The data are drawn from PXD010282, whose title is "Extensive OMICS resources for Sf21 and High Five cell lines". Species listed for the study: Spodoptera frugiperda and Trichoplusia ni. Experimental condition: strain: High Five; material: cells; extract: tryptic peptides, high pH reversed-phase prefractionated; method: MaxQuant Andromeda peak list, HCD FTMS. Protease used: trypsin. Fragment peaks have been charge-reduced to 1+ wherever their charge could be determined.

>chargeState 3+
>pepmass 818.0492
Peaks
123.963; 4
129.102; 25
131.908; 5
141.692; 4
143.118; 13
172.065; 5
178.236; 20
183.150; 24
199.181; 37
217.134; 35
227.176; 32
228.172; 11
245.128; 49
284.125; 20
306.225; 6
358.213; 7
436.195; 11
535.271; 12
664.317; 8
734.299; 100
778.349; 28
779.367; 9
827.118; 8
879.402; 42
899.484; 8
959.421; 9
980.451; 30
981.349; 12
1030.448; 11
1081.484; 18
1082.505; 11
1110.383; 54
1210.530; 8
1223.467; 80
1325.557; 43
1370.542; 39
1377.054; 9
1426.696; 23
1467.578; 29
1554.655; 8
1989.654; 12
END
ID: IIVKPGMC[Carbamidomethyl]PMDETTTNEVTC[Carbamidomethyl]R [almost certain, 99%]
PTMs: carbamidomethylation on C8 and carbamidomethylation on C20
Formula: C100H170N28O35S4
Precursor error: -0.3 ppm
Cleavages seen: 11 of 20
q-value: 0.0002
Protein match: Hemolin (LOC113507179, A0A7E5WY89)
Residues: 2632-2652
Species: Trichoplusia ni
Observed mass: 2451.126 Da
Ion assignments: a2 = 199.181; b2 = 227.176; y3 = 436.195; y4 = 535.271; y5 = 664.317; y6 = 778.349; y7 = 879.402; b8 = 899.484; y8 = 980.451; y9 = 1081.484; y10 = 1210.530; y11 = 1325.557